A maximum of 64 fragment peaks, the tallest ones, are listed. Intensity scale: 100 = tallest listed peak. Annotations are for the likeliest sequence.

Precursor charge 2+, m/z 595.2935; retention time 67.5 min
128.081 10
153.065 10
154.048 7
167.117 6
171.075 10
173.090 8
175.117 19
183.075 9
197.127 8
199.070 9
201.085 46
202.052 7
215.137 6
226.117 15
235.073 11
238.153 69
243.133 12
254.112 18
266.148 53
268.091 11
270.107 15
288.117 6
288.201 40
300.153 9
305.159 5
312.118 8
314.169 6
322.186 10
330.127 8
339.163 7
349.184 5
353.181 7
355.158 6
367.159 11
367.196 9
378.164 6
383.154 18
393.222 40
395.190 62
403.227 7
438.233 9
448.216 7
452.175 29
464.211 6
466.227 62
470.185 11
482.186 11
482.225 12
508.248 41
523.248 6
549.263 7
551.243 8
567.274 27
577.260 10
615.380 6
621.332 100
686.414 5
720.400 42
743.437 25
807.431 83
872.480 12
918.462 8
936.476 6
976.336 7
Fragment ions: 175.117 -> y1 +R, 322.186 -> y2 +F, 393.222 -> y3 +A, 508.248 -> y4 +D, 621.332 -> y5 +I, 720.400 -> y6 +V, 807.431 -> y7 +S, 936.476 -> y8 +E, 183.075 -> b2 +(pyro)-QA, 254.112 -> b3 +A, 383.154 -> b4 +E, 470.185 -> b5 +S, 305.159 -> y2-17, 918.462 -> y8-18, 452.175 -> b5-18, 551.243 -> b6-18, 226.117 -> a3, 355.158 -> a4, 270.107 -> int. AES-18, 288.117 -> int. AES, 300.153 -> int. IDA
Best hit: (pyro)-QAAESVIDAFR, 99%
Modified residues: cyclisation to pyroglutamate on the N-terminus; Chemical formula: C52H80N14O18; Theoretical neutral mass: 1188.5775 Da; Precursor error: -4.2 ppm; Matched intensity: 43%; Backbone bonds with an ion: 9 of 10; Order not shown by the fragments: Q1-A2

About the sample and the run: The proteins underwent trypsin digestion. The peptide ions were fragmented by HCD; the mass spectrometer was Orbitrap Fusion Lumos.